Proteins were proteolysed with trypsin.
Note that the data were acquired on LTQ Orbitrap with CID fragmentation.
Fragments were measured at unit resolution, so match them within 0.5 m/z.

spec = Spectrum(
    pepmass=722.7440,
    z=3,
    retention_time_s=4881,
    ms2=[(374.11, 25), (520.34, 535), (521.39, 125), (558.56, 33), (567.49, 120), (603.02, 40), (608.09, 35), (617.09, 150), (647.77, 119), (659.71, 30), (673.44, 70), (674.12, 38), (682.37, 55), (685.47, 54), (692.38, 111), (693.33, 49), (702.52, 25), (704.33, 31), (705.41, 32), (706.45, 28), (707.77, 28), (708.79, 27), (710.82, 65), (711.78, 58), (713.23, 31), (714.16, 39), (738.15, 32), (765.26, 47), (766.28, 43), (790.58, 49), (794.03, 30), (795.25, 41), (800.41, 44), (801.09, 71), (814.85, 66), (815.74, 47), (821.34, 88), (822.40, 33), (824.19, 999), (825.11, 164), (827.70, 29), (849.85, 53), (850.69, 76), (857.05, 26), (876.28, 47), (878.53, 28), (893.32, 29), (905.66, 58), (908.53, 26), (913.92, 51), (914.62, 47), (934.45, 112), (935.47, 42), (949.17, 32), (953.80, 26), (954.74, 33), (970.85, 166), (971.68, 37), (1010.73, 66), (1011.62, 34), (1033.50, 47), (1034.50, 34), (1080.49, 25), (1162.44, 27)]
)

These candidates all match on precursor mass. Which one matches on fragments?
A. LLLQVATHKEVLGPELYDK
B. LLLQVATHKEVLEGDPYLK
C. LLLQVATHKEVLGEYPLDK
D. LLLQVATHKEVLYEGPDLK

The answer is LLLQVATHKEVLEGDPYLK, option B.

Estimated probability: 0.99
Peaks accounted for: 520.34 [y4], 692.38 [y6], 821.34 [y7], 934.45 [y8], 1033.50 [y9], 800.41 [y14++], 970.85 [y17++], 647.77 [y17+++], 617.09 [b11++], 824.19 [b15++], 567.49 [b5 or b10++], 521.39 [y4 iso1], 693.33 [y6 iso1], 822.40 [y7 iso1], 935.47 [y8 iso1], 1034.50 [y9 iso1]